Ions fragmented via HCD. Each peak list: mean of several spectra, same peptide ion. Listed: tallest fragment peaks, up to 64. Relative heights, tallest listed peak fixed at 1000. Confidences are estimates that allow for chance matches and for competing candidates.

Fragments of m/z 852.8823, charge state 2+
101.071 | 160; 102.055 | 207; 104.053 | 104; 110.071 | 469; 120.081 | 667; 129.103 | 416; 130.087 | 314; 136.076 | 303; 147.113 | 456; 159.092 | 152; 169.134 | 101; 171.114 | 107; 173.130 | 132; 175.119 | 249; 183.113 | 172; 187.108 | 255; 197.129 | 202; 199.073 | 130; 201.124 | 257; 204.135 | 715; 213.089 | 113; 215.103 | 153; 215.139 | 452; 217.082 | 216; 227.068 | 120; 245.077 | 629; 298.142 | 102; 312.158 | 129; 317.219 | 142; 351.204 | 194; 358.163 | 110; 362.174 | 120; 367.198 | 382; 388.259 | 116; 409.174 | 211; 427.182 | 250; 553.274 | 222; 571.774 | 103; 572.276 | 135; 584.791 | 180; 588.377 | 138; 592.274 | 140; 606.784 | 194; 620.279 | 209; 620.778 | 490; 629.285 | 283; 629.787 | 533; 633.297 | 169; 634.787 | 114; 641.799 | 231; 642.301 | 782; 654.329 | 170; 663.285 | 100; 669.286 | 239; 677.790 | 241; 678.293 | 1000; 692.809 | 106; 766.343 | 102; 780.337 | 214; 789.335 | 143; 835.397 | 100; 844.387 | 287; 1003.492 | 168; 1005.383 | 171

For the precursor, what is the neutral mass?
Neutral mass: 1703.750 Da; formula: (m/z − 1.00728) × 2.

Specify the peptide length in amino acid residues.
Peptide length = 14 residues.

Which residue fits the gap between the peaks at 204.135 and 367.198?
Here the gap is 163.063, a match for tyrosine (Y) with its residue mass of 163.063.

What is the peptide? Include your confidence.
E[-18.0106]DLSM[+15.9949]QTTFTWYGK (prob. 99%)

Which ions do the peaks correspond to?
mz,ion
147.113,y1
204.135,y2
367.198,y3
553.274,y4
654.329,y5
1003.492,y8
227.068,b2
427.182,b4
129.103,y1-H2O
130.087,y1-NH3
187.108,y2-NH3
409.174,b4-H2O
199.073,a2
312.158,a3
101.071,immonium Q
104.053,immonium M
120.081,immonium F
136.076,immonium Y
159.092,immonium W

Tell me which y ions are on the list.
y1, y2, y3, y4, y5 and y8.